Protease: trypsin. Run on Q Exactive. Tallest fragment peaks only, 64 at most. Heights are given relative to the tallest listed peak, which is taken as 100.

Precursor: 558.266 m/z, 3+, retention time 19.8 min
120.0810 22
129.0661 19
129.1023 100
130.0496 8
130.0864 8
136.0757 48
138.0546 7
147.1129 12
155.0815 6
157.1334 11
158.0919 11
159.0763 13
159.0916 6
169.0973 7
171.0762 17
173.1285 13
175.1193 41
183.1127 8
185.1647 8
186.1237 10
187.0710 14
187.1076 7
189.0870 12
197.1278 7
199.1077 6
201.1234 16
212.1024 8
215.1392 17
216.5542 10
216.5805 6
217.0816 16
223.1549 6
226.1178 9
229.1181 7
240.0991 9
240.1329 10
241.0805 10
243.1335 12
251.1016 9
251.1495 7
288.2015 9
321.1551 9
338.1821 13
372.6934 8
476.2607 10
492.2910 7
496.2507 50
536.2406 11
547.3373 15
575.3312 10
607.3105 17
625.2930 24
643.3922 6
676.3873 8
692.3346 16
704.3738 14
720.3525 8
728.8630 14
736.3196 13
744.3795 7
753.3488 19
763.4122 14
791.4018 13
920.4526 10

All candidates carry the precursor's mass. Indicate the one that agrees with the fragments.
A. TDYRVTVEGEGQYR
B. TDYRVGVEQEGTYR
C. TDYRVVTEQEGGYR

B = TDYRVGVEQEGTYR. Count of matched b and y ions: 5 for A, 11 for B and 5 for C.

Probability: 0.90
Ion assignments: 136.08 [Y immonium], 158.09 [y1-NH3], 175.12 [y1], 189.09 [a2], 217.08 [b2], 321.16 [y2-NH3], 338.18 [y2], 476.26 [YRVG internal], 496.25 [y4], 536.24 [b4], 625.29 [y5], 692.33 [b6], 720.35 [y12-NH3++], 728.86 [y12++], 736.32 [y6-NH3], 753.35 [y6], 763.41 [a7], 791.40 [b7], 920.45 [b8]